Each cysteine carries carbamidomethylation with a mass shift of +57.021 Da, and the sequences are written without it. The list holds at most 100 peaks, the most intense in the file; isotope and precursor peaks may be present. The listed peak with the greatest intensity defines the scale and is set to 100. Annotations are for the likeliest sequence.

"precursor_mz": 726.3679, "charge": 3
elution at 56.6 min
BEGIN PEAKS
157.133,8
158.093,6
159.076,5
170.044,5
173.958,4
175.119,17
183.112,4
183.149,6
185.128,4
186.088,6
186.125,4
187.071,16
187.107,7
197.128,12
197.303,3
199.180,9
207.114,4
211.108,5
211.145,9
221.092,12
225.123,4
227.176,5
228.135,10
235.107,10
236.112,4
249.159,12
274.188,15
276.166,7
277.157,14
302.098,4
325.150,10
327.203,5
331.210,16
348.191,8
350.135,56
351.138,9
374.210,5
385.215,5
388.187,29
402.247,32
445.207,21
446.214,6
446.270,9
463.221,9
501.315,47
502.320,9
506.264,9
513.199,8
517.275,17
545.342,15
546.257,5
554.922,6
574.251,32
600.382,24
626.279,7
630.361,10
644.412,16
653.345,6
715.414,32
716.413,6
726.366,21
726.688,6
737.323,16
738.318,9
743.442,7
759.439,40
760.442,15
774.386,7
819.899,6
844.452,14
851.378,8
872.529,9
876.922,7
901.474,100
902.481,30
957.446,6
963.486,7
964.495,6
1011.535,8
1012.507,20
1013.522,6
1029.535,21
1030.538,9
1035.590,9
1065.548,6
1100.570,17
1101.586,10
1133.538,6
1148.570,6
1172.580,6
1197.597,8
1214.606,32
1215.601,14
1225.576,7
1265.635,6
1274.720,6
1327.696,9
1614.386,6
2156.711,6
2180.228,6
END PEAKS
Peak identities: y1 (175.119), y2 (274.188), y3 (331.210), y4 (402.247), y5 (501.315), y6 (600.382), y7 (715.414), y8 (844.452), y9 (901.474), y10 (1029.535), y11 (1100.570), y12 (1214.606), y13 (1327.696), b2 (225.123), b3 (388.187), b4 (445.207), b5 (574.251), b8 (963.486), b10 (1148.570), y1-NH3 (158.093), y4-NH3 (385.215), y10-NH3 (1012.507), y10-H2O^2 (506.264), y12-NH3 (1197.597), b2-H2O (207.114), a2 (197.128), a5 (546.257), prec^3 (726.366), internal GE-CO (159.076), internal NA (186.088), internal GE (187.071), internal LI-CO (199.180), internal YG (221.092), internal LI (227.176), internal IN (228.135), internal IY-CO (249.159), internal IY (277.157), internal GED (302.098), internal VVAG (327.203), internal YGE (350.135), internal IYGE (463.221), internal YGEY (513.199), internal YGE 13C (351.138), b4 13C (446.214), y5 13C (502.320), y7 13C (716.413), y9 13C (902.481), b8 13C (964.495), y10 13C (1030.538), y12 13C (1215.601)
Possible peptides: {"(pyro)-QIYGEYLINAQGEDVVAGVR": "confident, 99%"}
Modifications: cyclisation to pyroglutamate on the N-terminus
Calculated mass: 2176.0800 Da
Matched intensity: 66%
Taxon: Anaerostipes caccae
Order not fixed by the main ion series: Q1-I2, Y6-L7

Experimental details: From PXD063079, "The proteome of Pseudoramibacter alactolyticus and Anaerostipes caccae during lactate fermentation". Species in the dataset: Anaerostipes caccae and Pseudoramibacter alactolyticus. Recorded for this sample: material: cells; time: mid-exponential phase. Proteins were cut into peptides with trypsin. Instrument: Q Exactive; fragmentation: HCD.